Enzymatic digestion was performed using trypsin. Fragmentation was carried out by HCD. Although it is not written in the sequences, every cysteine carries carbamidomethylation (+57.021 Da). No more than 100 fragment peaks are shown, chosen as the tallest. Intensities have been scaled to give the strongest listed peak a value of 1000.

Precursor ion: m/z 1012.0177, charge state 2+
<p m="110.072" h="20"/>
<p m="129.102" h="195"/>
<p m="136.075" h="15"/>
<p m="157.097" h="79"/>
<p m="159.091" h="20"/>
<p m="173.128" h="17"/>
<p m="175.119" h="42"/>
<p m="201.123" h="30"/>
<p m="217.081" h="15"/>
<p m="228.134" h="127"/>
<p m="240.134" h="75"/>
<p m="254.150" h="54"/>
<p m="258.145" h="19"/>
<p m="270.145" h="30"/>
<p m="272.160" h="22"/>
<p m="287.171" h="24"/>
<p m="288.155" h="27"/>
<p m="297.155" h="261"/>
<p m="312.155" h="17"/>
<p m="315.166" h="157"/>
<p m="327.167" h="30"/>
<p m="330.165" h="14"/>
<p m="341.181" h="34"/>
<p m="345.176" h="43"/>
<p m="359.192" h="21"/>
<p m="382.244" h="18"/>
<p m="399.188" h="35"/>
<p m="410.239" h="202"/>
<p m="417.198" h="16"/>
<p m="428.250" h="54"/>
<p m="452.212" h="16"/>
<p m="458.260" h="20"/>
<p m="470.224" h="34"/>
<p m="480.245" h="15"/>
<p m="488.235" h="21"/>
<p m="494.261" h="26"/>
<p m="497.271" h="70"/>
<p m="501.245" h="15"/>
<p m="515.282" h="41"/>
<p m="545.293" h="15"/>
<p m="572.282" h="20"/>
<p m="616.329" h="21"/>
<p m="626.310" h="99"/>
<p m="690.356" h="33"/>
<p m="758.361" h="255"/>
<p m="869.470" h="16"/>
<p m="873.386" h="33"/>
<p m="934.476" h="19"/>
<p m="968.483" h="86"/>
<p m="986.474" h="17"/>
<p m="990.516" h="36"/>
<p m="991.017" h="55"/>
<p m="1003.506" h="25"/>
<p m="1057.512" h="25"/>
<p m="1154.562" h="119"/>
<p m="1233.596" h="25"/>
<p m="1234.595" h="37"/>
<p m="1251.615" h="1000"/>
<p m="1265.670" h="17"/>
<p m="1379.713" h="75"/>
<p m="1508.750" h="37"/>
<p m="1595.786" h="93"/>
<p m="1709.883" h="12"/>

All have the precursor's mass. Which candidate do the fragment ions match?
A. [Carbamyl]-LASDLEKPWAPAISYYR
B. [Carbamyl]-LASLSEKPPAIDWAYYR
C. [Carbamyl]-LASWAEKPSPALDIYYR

The peptide is [Carbamyl]-LASLSEKPPAIDWAYYR (B).

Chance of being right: 90%
Fragment matches:
m/z 129.102: a1
m/z 136.075: immonium Y
m/z 157.097: b1
m/z 159.091: immonium W
m/z 173.128: SL-CO internal
m/z 175.119: y1
m/z 201.123: SL internal
m/z 217.081: SE internal
m/z 228.134: b2
m/z 240.134: EK-H2O internal
m/z 254.150: ASL-H2O internal
m/z 258.145: EK internal
m/z 270.145: SLS-H2O internal
m/z 272.160: ASL internal
m/z 287.171: a3
m/z 288.155: SLS internal
m/z 297.155: b3-H2O
m/z 312.155: LSE-H2O internal
m/z 315.166: b3
m/z 327.167: SEK-H2O internal
m/z 330.165: LSE internal
m/z 345.176: SEK internal
m/z 359.192: ASLS internal
m/z 410.239: b4-H2O
m/z 417.198: SLSE internal
m/z 428.250: b4
m/z 458.260: LSEK internal
m/z 494.261: PPAID internal
m/z 497.271: b5-H2O
m/z 501.245: y3
m/z 515.282: b5
m/z 572.282: y4
m/z 626.310: y10 2+
m/z 690.356: y11 2+
m/z 758.361: y5
m/z 869.470: b8
m/z 873.386: y6
m/z 986.474: y7
m/z 1003.506: precursor-NH3 2+
m/z 1057.512: y8
m/z 1154.562: y9
m/z 1233.596: y10-H2O
m/z 1234.595: y10-NH3
m/z 1251.615: y10
m/z 1265.670: b12
m/z 1379.713: y11
m/z 1508.750: y12
m/z 1595.786: y13